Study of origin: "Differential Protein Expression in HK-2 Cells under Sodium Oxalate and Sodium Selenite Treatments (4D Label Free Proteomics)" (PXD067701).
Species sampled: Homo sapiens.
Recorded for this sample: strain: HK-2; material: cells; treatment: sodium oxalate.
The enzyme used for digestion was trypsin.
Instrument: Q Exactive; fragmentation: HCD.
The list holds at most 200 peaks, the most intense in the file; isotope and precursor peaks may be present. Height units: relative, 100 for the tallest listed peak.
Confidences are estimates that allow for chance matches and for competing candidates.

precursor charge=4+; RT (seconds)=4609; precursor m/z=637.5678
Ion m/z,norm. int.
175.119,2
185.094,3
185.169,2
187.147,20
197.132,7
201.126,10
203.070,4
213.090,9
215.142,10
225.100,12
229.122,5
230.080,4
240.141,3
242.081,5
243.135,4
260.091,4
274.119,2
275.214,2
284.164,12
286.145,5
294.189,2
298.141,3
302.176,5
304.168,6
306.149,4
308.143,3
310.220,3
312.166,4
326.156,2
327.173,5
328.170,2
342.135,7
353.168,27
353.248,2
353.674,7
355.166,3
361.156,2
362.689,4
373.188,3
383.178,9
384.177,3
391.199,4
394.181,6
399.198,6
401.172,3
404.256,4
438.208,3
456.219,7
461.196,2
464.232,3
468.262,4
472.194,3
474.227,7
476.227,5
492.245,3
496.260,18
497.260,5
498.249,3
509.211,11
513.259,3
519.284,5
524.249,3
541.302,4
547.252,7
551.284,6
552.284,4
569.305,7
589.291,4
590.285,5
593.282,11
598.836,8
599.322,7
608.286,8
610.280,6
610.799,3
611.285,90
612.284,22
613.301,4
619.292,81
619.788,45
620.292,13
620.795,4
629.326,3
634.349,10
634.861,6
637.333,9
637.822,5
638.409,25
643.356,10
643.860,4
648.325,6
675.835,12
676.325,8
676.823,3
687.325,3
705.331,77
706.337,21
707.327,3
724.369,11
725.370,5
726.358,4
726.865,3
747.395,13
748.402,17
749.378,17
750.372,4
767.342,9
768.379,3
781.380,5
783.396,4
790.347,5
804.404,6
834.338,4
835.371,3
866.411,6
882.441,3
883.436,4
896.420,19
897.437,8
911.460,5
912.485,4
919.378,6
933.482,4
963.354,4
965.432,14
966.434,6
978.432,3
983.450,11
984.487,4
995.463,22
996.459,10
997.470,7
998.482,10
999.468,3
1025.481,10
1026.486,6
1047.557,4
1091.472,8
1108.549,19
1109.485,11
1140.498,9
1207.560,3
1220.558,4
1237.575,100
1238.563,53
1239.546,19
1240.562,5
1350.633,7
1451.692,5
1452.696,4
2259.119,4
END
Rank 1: HSTGIDIGDSLTIPDEFTEDEKK
Confidence in the match: 0.99
Calculated mass: 2546.2024 Da
Precursor mass error: +15.6 ppm
Explained intensity: 51%
From protein: Mitochondrial adenyl nucleotide antiporter SLC25A24 (SLC25A24, Q6NUK1)
Location: 168-190
Protein's organism: Homo sapiens
Neutral mass: 2546.242 Da
Order not fixed by the main ion series: H1-S2, E16-F17
Assignments: 275.21 y2, 404.26 y3, 519.28 y4, 648.33 y5, 749.38 y6, 1025.48 y8, 513.26 y8++, 1140.50 y9, 1237.58 y10, 619.29 y10++, 1350.63 y11, 675.84 y11++, 1451.69 y12, 726.36 y12++, 551.28 y14+++, 225.10 b2, 326.16 b3, 383.18 b4, 496.26 b5, 611.29 b6, 306.15 b6++, 724.37 b7, 362.69 b7++, 781.38 b8, 391.20 b8++, 896.42 b9, 983.45 b10, 1220.56 y10-NH3, 610.28 y10-H2O++, 308.14 b3-H2O, 593.28 b6-H2O, 965.43 b10-H2O, 590.29 b12-H2O++, 468.26 a5, 185.09 internal-PD-CO, 187.15 internal-LT-CO, 197.13 internal-LT-H2O, 201.13 internal-SL, 203.07 internal-DS, 213.09 internal-PD, 215.14 internal-LT, 229.12 internal-ID, 242.08 internal-GDS-H2O, 260.09 internal-GDS, 284.16 internal-SLT-H2O, 286.15 internal-GID, 302.18 internal-SLT, 342.14 internal-PDE, 401.17 internal-DIGD, 497.26 b5 M+1, 612.28 b6 M+1, 619.79 y10++ M+1, 620.29 y10++ M+2, 620.80 y10++ M+3, 725.37 b7 M+1, 726.87 y12++ M+1, 966.43 b10-H2O M+1, 1026.49 y8 M+1, 1452.70 y12 M+1